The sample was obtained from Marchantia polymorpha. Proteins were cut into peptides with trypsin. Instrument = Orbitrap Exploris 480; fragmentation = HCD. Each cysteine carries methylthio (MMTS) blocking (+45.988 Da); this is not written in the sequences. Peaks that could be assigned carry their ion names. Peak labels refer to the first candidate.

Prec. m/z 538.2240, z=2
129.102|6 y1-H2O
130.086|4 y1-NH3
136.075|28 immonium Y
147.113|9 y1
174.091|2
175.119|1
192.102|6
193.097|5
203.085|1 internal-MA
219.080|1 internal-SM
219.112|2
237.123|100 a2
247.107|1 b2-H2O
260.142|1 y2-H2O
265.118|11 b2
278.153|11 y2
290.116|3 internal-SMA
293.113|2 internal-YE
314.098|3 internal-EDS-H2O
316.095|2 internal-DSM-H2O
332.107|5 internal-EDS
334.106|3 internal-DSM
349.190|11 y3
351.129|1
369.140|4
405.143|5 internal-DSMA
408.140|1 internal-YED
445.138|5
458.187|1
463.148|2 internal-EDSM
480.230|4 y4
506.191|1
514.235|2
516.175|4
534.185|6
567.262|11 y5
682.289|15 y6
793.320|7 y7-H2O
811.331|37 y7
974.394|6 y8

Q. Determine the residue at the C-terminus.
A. Lysine, symbol K.

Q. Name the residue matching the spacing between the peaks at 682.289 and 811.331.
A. Between the peaks lies a gap of 129.042, matching glutamate (E), for which the residue mass is 129.043.

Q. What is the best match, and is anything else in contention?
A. TYEDSMAMK
Reliability: confident, 99%

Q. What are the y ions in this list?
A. y1, y2, y3, y4, y5, y6, y7 and y8.

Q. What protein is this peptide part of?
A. ENTH domain-containing protein (AXG93_3271s1420, A0A176VMN3), residues 375 to 383; it is shared, with other genes numbering 1.